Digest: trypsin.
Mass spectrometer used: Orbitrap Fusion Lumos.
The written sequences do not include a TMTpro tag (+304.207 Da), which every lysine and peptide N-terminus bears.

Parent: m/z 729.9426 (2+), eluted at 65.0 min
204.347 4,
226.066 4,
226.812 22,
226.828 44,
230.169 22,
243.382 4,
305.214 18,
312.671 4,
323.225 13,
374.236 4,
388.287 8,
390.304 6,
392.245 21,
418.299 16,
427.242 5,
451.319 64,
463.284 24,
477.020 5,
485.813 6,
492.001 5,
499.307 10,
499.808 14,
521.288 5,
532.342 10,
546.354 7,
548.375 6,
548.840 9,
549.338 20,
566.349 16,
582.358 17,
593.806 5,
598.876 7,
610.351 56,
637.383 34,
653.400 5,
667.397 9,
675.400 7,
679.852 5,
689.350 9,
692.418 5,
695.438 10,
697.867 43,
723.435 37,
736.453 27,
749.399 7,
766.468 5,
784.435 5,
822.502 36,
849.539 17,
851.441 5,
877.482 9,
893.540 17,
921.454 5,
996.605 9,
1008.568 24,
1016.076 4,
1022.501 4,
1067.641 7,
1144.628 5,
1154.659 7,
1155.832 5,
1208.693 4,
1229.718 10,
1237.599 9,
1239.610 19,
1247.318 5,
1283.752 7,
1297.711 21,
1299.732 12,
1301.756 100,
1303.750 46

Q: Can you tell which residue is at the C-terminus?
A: Lysine, symbol K.

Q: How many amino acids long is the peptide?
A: It contains 8 residues.

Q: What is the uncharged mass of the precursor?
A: Using (m/z − 1.00728) × 2, the mass is 1457.871 Da.

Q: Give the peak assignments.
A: y1 +K at 451.319, y2 +D at 566.349, y3 +A at 637.383, y4 +V at 736.453, y5 +I at 849.539, y6 +F at 996.605, y7 +A at 1067.641, b1 +S at 392.245, b2 +A at 463.284, b3 +F at 610.351, b4 +I at 723.435, b5 +V at 822.502, b6 +A at 893.540, b7 +D at 1008.568, a3 at 582.358, a4 at 695.438, tag ion at 305.214

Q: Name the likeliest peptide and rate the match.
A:
1) SAFIVADK [almost certain]